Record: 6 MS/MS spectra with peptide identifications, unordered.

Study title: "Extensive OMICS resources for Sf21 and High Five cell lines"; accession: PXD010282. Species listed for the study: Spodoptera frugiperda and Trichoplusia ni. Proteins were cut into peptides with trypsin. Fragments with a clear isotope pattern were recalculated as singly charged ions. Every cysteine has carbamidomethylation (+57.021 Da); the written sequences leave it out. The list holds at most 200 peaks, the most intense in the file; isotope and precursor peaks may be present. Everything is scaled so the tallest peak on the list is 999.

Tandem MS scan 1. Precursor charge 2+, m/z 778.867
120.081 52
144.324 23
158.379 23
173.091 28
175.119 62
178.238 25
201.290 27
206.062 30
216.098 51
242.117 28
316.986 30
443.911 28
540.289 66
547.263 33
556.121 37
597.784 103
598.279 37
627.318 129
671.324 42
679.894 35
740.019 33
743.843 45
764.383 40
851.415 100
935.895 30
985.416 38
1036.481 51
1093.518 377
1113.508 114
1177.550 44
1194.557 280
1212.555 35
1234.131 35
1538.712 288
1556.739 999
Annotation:
m/z 120.081: Imm-F
m/z 175.119: y1
m/z 216.098: b3
m/z 540.289: y4
m/z 547.263: y10 2+
m/z 597.784: y11 2+
m/z 627.318: y5
m/z 671.324: y12 2+
m/z 764.383: y6
m/z 851.415: y7
m/z 1036.481: y9
m/z 1093.518: y10
m/z 1177.550: y11-NH3
m/z 1194.557: y11
Possible identities:
- AGSFTGGQSHSHVER (confidence 0.99)
Cleavages seen: 9 of 14
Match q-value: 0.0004
Protein match: Rab GTPase-activating protein 1-like isoform X1 (LOC113494529, A0A7E5VK58)
Residues: 1074-1088
Organism: Trichoplusia ni

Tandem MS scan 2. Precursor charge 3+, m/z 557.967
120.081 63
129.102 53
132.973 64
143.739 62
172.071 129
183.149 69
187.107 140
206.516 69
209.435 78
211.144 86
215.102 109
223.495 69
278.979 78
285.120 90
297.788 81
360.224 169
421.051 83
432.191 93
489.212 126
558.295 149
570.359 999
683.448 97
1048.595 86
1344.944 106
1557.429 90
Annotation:
m/z 120.081: Imm-F
m/z 129.102: y1-H2O
m/z 172.071: int GN
m/z 183.149: int IP-CO
m/z 211.144: int IP
m/z 285.120: b3
m/z 360.224: y3
m/z 432.191: b4
m/z 489.212: b5
m/z 570.359: y5
m/z 683.448: y6
Possible identities:
- (+42.01)-AGNFGMQQLIPIVNK (confidence 0.90)
Cleavages seen: 6 of 14
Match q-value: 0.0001

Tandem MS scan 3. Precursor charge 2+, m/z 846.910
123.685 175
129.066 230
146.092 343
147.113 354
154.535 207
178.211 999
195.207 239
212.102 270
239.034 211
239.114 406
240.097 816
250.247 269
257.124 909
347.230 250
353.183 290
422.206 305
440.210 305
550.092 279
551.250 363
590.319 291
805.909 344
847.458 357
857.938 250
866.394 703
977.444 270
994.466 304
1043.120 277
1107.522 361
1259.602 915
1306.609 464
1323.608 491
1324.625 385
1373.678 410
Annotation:
m/z 147.113: y1
m/z 239.114: b2-H2O
m/z 240.097: b2-NH3
m/z 257.124: b2
m/z 347.230: y3
m/z 353.183: b3-NH3
m/z 440.210: b4-NH3
m/z 590.319: y5
m/z 866.394: y7
m/z 994.466: y8
m/z 1107.522: y9
m/z 1323.608: y11
Possible identities:
- QQISELQM(+15.99)ENESLK (confidence 0.99)
Cleavages seen: 8 of 13
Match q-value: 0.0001
Protein match: Centromere-associated protein E-like isoform X1 (LOC113507252, A0A7E5X0I2)
Residues: 1346-1359
Organism: Trichoplusia ni

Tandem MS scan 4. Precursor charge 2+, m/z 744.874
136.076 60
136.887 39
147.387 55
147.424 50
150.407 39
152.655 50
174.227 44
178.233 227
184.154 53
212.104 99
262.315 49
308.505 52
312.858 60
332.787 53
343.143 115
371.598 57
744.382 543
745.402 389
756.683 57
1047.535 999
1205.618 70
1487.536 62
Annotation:
m/z 136.076: Imm-Y
m/z 212.104: b2
m/z 343.143: b3
m/z 1047.535: y8
Possible identities:
- NPMVPTIHFNYR (confidence 0.90)
Cleavages seen: 3 of 11
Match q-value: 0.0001

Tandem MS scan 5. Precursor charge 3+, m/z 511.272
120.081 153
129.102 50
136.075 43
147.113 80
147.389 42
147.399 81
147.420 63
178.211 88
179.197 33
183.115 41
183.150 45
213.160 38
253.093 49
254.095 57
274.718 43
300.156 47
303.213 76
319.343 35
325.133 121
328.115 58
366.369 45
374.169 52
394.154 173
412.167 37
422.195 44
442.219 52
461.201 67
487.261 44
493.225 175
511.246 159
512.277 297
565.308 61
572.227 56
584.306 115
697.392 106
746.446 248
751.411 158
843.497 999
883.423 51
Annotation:
m/z 120.081: Imm-F
m/z 129.102: y1-H2O
m/z 147.113: y1
m/z 300.156: int AEV
m/z 374.169: int PEF
m/z 461.201: b5
m/z 572.227: b6-H2O
m/z 584.306: int PPEFL
m/z 697.392: int PPEFLI
m/z 746.446: y6
m/z 843.497: y7
m/z 883.423: b9
Possible identities:
- SSTNAEVPPEFLIK (confidence 0.90)
Cleavages seen: 5 of 13
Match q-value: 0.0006
Protein match: eIF-4F 25 kDa subunit (LOC113502271, A0A7E5WFT9)
Residues: 19-32
Organism: Trichoplusia ni

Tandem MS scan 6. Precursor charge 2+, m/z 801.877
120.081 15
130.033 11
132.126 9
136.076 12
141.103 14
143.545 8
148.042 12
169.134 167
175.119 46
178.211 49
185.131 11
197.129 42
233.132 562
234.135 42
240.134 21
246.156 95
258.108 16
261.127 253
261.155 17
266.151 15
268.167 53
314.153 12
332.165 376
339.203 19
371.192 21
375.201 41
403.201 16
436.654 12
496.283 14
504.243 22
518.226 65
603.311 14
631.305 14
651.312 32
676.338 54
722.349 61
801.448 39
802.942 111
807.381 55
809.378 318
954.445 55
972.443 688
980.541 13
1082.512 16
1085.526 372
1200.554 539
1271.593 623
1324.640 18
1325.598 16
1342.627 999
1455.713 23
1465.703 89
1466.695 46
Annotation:
m/z 120.081: Imm-F
m/z 136.076: Imm-Y
m/z 175.119: y1
m/z 197.129: b2-CH4SO
m/z 233.132: a2
m/z 234.135: a2 13C
m/z 246.156: y2
m/z 258.108: int AAD
m/z 261.127: b2
m/z 268.167: b3-CH4SO
m/z 314.153: b3-H2O
m/z 332.165: b3
m/z 339.203: b4-CH4SO
m/z 371.192: int IAAD
m/z 375.201: y3
m/z 403.201: b4
m/z 504.243: y4
m/z 518.226: b5
m/z 651.312: y5
m/z 722.349: y6
m/z 809.378: y7
m/z 972.443: y8
m/z 1085.526: y9
m/z 1200.554: y10
m/z 1271.593: y11
m/z 1325.598: y12-NH3
m/z 1342.627: y12
m/z 1455.713: y13
Possible identities:
- M(+15.99)IAADIYSAFEEAR (confidence 0.99)
Cleavages seen: 13 of 13
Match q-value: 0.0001
Protein match: oligopeptidase A (LOC113498031, A0A7E5VZF6)
Residues: 652-665
Organism: Trichoplusia ni